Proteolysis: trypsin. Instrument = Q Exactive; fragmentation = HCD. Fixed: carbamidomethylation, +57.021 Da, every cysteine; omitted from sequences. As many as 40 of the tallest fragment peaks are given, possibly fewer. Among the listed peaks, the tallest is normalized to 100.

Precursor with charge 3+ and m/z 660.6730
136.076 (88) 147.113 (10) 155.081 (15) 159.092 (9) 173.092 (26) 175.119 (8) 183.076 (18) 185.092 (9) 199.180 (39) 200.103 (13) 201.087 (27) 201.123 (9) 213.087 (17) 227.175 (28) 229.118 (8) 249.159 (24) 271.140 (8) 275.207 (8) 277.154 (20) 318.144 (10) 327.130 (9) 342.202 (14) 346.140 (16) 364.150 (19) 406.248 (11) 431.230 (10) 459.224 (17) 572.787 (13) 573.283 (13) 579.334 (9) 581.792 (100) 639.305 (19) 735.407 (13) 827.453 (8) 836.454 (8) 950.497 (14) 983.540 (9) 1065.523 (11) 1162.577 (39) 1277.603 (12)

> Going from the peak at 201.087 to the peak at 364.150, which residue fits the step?
The gap is 163.063, which matches tyrosine (Y), residue mass 163.063.

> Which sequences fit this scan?
EAYLLLDPDNTSLEMKK, 99%

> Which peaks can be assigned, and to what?
m/z 581.792: y10++
m/z 136.076: imm Y
m/z 1162.577: y10
m/z 199.180: internal LL-CO
m/z 227.175: internal LL
m/z 201.087: b2
m/z 173.092: a2
m/z 249.159: internal YL-CO
m/z 277.154: internal YL
m/z 639.305: y11++
m/z 364.150: b3
m/z 183.076: b2-H2O
m/z 459.224: b4-H2O
m/z 213.087: internal DP
m/z 346.140: b3-H2O
m/z 342.202: internal LLD
m/z 950.497: y8
m/z 573.283: y10-NH3++
m/z 735.407: y6
m/z 572.787: y10-H2O++
m/z 1277.603: y11
m/z 1065.523: y9
m/z 406.248: y3
m/z 147.113: y1
m/z 185.092: internal DP-CO
m/z 201.123: internal SL
m/z 327.130: internal PDN
m/z 229.118: internal LD
m/z 275.207: y2
m/z 836.454: y7

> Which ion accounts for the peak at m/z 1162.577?
Peak m/z 1162.577 -> y10: the last 10 residues (PDNTSLEMKK), charge 1+.

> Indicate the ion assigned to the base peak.
The peak at m/z 581.792 is assigned to y10++, which represents the last 10 residues (PDNTSLEMKK), charge 2+.

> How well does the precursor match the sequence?
Compared with the calculated m/z (660.6713), the error amounts to +2.5 ppm.

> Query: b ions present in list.
b2 and b3.